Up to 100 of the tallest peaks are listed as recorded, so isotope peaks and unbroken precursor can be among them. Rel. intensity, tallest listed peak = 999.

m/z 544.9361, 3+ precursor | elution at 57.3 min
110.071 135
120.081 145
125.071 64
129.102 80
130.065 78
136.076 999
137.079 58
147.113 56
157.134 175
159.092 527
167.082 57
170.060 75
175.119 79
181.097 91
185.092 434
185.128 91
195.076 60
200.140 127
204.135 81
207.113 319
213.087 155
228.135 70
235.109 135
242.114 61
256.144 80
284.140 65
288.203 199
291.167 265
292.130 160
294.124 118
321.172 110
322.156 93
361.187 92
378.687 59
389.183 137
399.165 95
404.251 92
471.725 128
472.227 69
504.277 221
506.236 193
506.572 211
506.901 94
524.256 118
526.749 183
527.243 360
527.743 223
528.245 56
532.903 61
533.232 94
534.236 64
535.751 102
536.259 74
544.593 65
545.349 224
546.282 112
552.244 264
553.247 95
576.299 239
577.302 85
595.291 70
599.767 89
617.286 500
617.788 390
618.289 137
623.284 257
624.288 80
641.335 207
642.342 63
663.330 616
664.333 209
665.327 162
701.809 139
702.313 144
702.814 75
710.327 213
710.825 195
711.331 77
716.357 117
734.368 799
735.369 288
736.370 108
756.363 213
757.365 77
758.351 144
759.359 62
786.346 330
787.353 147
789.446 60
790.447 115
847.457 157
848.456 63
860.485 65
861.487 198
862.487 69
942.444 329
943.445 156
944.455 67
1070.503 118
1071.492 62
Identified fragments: 147.113 -> y1; 204.135 -> y2; 291.167 -> y3; 404.251 -> y4; 576.299 -> y6; 663.330 -> y7; 734.368 -> y8; 847.457 -> y9; 235.109 -> b2; 623.284 -> b6; 786.346 -> b7; 129.102 -> y1-H2O; 716.357 -> y8-H2O; 207.113 -> a2; 595.291 -> a6; 758.351 -> a7; 242.114 -> internal-PSG; 292.130 -> internal-SGF; 389.183 -> internal-PSGF; 552.244 -> internal-PSGFY; 665.327 -> internal-PSGFYI; 120.081 -> imm(F); 136.076 -> imm(Y); 137.079 -> imm(Y) M+1; 553.247 -> internal-PSGFY M+1; 577.302 -> y6 M+1; 624.288 -> b6 M+1; 664.333 -> y7 M+1; 735.369 -> y8 M+1; 736.370 -> y8 M+2; 759.359 -> a7 M+1; 787.353 -> b7 M+1; 848.456 -> y9 M+1
Likeliest peptide: YAPSGFYIASGDISGK
Probability correct: 0.99
Mods: none | Elemental formula: C75H109N17O24 | Monoisotopic mass: 1631.7831 Da | Error: +2.0 ppm | Intensity explained: 42% | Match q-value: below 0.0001 | Protein: WD repeat-containing protein 1 (Wdr1, O88342) | Location: 66-81 | Taxon: Mus musculus | Stretches of unproven order: Y1-A2, P3-F6, G11-D12
Likely also present: DPWYQWDHSELR, 3+, precursor 544.58. Ions: 175.119 -> y1; 213.087 -> b2; 288.203 -> y2; 399.165 -> b3; 504.277 -> y4; 641.335 -> y5; 756.363 -> y6; 942.444 -> y7; 1070.503 -> y8

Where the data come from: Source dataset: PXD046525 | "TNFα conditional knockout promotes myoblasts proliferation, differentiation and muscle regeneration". Sample: Mus musculus. Sample details: material: primary myoblasts; genotype: floxed control (Tnf flox); time: 2 days differentiation; extract: cytoplasmic protein fraction. Proteins were proteolysed with trypsin. Spectra were recorded on Orbitrap Exploris 480 using HCD fragmentation.